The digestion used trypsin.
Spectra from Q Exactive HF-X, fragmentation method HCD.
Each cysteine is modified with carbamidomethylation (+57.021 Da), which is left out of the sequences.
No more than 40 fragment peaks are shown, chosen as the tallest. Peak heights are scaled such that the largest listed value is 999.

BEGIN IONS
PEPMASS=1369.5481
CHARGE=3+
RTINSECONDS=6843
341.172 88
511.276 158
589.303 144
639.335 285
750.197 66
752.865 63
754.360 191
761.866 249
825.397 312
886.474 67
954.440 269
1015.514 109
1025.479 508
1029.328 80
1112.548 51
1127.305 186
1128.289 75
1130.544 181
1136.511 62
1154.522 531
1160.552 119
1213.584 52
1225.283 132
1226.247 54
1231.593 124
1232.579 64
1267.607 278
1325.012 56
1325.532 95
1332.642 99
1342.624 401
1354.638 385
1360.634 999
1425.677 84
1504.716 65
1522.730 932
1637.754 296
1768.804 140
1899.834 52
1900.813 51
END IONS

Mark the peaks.
| m/z | ion |
|---|---|
| 341.172 | y2 +CR[Label:13C(6)] |
| 511.276 | y4 +GL |
| 639.335 | y5 +Q |
| 754.360 | y6 +D |
| 825.397 | y7 +A |
| 954.440 | y8 +E |
| 1025.479 | y9 +A |
| 1154.522 | y10 +E |
| 1267.607 | y11 +L |
| 1354.638 | y12 +S |
| 1425.677 | y13 +A |
| 1522.730 | y14 +P |
| 761.866 | y14 2+ |
| 1637.754 | y15 +D |
| 1768.804 | y16 +M |
| 1899.834 | y17 +M |
| 589.303 | b5 |
| 886.474 | b8 +PSL |
| 1015.514 | b9 +E |
| 1130.544 | b10 +D |
| 1231.593 | b11 +T |
| 1360.634 | b12 +E |
| 1136.511 | y10-H2O |
| 1504.716 | y14-H2O |
| 752.865 | y14-H2O 2+ |
| 1325.012 | y24-H3PO4 2+ |
| 1213.584 | b11-H2O |
| 1342.624 | b12-H2O |
| 1332.642 | a12 |

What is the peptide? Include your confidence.
1. EAPER[Label:13C(6)]PSLEDTEPS[Phospho]DS[Phospho]GDEMMDPASLEAEADQGLCR[Label:13C(6)] (prob. 0.98)

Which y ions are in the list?
y2, y4, y5, y6, y7, y8, y9, y10, y11, y12, y13, y14, y15, y16 and y17.

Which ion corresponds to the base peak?
What appears at m/z 1360.634 is b12, namely the first 12 residues (EAPERPSLEDTE), charge 1+.

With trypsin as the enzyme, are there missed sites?
No, none.